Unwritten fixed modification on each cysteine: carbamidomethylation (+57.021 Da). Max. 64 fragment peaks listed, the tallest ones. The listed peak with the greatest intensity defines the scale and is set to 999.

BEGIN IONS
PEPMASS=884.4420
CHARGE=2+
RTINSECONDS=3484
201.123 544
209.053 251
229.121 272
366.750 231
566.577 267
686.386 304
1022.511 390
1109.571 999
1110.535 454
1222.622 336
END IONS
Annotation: y6 (686.386); y9 (1022.511); y10 (1109.571); y11 (1222.622); b2 (229.121); a2 (201.123)
Suggested sequence: DIDTTISAQHFGHAVR
Assignment confidence: 90%
Mods: none | Molecular formula: C76H118N24O25 | Calculated monoisotopic mass: 1766.8700 Da | Precursor error: -0.3 ppm | Intensity explained: 70% | Cleavages seen: 5 of 15 | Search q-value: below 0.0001 | Protein match: Probable nitronate monooxygenase (fabK, A0A0H2ZNM6) | Protein positions: 215-230

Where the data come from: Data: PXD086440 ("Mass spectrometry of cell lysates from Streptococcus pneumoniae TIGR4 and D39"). Species listed for the study: Streptococcus pneumoniae TIGR4 and Streptococcus pneumoniae D39. Filtered lysates separated on Superdex 75 SEC; fractions 4-5 concentrated (10 kDa cutoff), run on 12% SDS-PAGE, Coomassie-stained bands excised and trypsin-digested; LC-MS/MS on Q Exactive HF. Conditions of this sample: strain: D39; genotype: wild type; material: cell lysate; extract: size-exclusion fractions 4-5, >10 kDa, SDS-PAGE band. Proteins were subjected to digestion with trypsin. Which instrument? Q Exactive HF.